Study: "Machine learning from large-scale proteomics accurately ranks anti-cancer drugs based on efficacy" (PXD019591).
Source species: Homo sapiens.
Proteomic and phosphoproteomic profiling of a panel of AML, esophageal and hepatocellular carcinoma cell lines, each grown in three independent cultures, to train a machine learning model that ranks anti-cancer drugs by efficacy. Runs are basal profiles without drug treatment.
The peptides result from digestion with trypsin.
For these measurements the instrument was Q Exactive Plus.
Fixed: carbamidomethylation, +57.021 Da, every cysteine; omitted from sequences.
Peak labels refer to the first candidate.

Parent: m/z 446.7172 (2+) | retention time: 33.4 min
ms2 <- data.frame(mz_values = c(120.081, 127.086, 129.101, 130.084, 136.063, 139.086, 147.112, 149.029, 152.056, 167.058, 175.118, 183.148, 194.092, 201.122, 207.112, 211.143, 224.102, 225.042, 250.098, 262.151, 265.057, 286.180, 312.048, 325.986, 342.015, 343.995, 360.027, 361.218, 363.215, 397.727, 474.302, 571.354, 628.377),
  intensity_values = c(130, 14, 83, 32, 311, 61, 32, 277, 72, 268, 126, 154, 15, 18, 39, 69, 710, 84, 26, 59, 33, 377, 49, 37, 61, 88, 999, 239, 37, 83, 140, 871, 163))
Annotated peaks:
ion	m/z
y1 +R	175.12
y2 +S	262.15
y3 +V	361.22
y4 +I	474.30
y5 +P	571.35
y5^2	286.18
y6 +G	628.38
y7^2 +P	363.22
b2 +S(+79.97)P	265.06
b3-98	224.10
precursor-98^2	397.73
PI-28 internal	183.15
PI internal	211.14
Peptide: S(+79.97)PGPIVSR, probability 99%
Modifications: phosphorylation on S1
Precursor error: -1.9 ppm
Share of listed intensity explained: 53%
Cleavages seen: 7 of 7
Protein: Zinc finger C3HC-type protein 1 (ZC3HC1, Q86WB0)
Taxon: Homo sapiens